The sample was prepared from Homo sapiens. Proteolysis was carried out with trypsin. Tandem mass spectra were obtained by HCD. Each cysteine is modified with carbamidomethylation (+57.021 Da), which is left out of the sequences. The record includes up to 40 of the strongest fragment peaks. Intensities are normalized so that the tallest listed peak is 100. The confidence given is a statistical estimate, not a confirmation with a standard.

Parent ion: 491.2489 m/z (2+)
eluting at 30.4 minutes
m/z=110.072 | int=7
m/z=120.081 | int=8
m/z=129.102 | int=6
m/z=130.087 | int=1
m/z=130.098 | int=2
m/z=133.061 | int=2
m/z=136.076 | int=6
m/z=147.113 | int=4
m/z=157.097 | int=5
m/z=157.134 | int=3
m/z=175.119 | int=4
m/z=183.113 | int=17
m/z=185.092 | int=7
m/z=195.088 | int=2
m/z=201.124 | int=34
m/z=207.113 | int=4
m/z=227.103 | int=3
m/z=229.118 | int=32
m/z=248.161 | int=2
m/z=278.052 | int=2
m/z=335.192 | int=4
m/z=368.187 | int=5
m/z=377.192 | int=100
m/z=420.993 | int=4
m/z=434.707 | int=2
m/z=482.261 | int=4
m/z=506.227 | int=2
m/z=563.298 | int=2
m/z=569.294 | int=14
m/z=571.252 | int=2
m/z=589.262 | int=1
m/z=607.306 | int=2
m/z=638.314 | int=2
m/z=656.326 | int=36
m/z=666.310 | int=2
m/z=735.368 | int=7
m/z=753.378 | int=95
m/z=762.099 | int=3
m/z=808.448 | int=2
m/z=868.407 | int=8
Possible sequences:
  LDPSSFSTK (very high, 99%)
Precursor mass error: +1.8 ppm | Bond coverage: 8 of 8 | Organism: Homo sapiens | Measured neutral mass: 980.483 Da
Peak assignments:
m/z=110.072 | int=7 | ann=?
m/z=120.081 | int=8 | ann=Imm-F
m/z=129.102 | int=6 | ann=y1-H2O
m/z=130.087 | int=1 | ann=y1-NH3
m/z=130.098 | int=2 | ann=?
m/z=133.061 | int=2 | ann=?
m/z=136.076 | int=6 | ann=?
m/z=147.113 | int=4 | ann=y1
m/z=157.097 | int=5 | ann=int PS-CO
m/z=157.134 | int=3 | ann=?
m/z=175.119 | int=4 | ann=?
m/z=183.113 | int=17 | ann=?
m/z=185.092 | int=7 | ann=int PS
m/z=195.088 | int=2 | ann=?
m/z=201.124 | int=34 | ann=a2
m/z=207.113 | int=4 | ann=?
m/z=227.103 | int=3 | ann=?
m/z=229.118 | int=32 | ann=b2
m/z=248.161 | int=2 | ann=y2
m/z=278.052 | int=2 | ann=?
m/z=335.192 | int=4 | ann=y3
m/z=368.187 | int=5 | ann=y7-H2O++
m/z=377.192 | int=100 | ann=y7++
m/z=420.993 | int=4 | ann=?
m/z=434.707 | int=2 | ann=y8++
m/z=482.261 | int=4 | ann=y4
m/z=506.227 | int=2 | ann=int PSSFS
m/z=563.298 | int=2 | ann=?
m/z=569.294 | int=14 | ann=y5
m/z=571.252 | int=2 | ann=?
m/z=589.262 | int=1 | ann=?
m/z=607.306 | int=2 | ann=?
m/z=638.314 | int=2 | ann=y6-H2O
m/z=656.326 | int=36 | ann=y6
m/z=666.310 | int=2 | ann=?
m/z=735.368 | int=7 | ann=y7-H2O
m/z=753.378 | int=95 | ann=y7
m/z=762.099 | int=3 | ann=?
m/z=808.448 | int=2 | ann=?
m/z=868.407 | int=8 | ann=y8